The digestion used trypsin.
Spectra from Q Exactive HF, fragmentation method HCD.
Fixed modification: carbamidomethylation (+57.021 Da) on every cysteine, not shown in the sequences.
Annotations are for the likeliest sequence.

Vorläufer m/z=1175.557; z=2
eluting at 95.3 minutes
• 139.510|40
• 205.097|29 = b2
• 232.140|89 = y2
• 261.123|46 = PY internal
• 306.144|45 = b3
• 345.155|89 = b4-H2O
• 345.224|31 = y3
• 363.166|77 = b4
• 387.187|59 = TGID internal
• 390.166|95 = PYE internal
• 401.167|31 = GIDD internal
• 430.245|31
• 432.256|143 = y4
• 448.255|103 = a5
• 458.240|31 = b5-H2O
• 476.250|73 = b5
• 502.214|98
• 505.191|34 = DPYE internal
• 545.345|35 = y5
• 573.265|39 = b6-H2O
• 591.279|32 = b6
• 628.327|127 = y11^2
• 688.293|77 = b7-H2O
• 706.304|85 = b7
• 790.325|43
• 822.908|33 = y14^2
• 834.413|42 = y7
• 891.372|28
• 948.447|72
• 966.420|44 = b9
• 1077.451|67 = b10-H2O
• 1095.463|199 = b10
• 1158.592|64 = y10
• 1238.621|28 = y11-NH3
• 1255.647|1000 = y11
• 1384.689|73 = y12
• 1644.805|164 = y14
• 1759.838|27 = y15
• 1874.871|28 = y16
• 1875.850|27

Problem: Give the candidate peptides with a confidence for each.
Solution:
* GFTGIDDPYEPPLNCEISLGR - firm, 99%

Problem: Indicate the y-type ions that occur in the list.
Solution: y2, y3, y4, y5, y7, y10, y11, y12, y14, y15 and y16.

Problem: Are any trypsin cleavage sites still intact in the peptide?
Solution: No missed cleavages.